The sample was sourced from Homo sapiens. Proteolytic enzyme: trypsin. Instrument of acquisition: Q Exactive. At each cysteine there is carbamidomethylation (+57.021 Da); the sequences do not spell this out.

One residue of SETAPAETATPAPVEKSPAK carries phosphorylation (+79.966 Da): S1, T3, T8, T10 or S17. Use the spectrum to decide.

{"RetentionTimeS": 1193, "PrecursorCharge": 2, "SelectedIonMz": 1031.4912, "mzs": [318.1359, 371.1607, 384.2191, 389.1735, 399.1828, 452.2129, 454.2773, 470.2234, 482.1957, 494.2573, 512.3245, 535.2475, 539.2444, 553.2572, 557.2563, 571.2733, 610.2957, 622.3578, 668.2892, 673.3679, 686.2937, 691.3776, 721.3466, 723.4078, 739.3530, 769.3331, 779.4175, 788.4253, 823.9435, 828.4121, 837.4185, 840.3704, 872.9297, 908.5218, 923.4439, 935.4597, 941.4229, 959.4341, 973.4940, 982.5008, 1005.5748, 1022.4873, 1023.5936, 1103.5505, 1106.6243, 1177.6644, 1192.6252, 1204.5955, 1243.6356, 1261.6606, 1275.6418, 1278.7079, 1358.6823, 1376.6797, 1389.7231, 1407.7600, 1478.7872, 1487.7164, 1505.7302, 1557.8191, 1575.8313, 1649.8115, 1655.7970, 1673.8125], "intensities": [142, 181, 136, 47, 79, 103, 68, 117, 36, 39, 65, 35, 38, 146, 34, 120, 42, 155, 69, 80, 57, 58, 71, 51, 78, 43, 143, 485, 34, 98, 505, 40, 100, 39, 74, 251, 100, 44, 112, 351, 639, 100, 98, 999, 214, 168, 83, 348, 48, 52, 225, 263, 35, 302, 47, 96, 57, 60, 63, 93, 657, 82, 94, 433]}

Agreement with y6 at 739.3530, y8 at 935.4597 and y10 at 1103.5505 is found for S17 but not for T10. Agreement with y8 at 935.4597, y10 at 1103.5505 and y11 at 1204.5955 is found for S17 but not for T8. For y16^2 at 837.4185, y10 at 1103.5505 and y16 at 1673.8125, S17 gives a match and placement on T3 gives none. Result: site S17, SETAPAETATPAPVEKS[Phospho]PAK.

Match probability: 0.99
Assignments: [(482.1957, "y4"), (610.2957, "y5"), (739.3530, "y6"), (935.4597, "y8"), (1103.5505, "y10"), (1204.5955, "y11"), (1275.6418, "y12"), (1376.6797, "y13"), (1505.7302, "y14"), (1673.8125, "y16"), (837.4185, "y16^2"), (872.9297, "y17^2"), (923.4439, "y18^2"), (318.1359, "b3"), (389.1735, "b4"), (557.2563, "b6"), (686.2937, "b7"), (959.4341, "b10"), (384.2191, "y4-98"), (512.3245, "y5-98"), (908.5218, "y9-98"), (1005.5748, "y10-98"), (1106.6243, "y11-98"), (1177.6644, "y12-98"), (1278.7079, "y13-98"), (1358.6823, "y13-18"), (1407.7600, "y14-98"), (1487.7164, "y14-18"), (1478.7872, "y15-98"), (1575.8313, "y16-98"), (1655.7970, "y16-18"), (788.4253, "y16-98^2"), (828.4121, "y16-18^2"), (823.9435, "y17-98^2"), (371.1607, "b4-18"), (539.2444, "b6-18"), (668.2892, "b7-18"), (769.3331, "b8-18"), (840.3704, "b9-18"), (941.4229, "b10-18"), (1649.8115, "b17-98"), (982.5008, "precursor-98^2"), (1022.4873, "precursor-18^2"), (470.2234, "internal PAETA"), (494.2573, "internal PAPVE"), (571.2733, "internal PAETAT"), (622.3578, "internal PAPVEK")]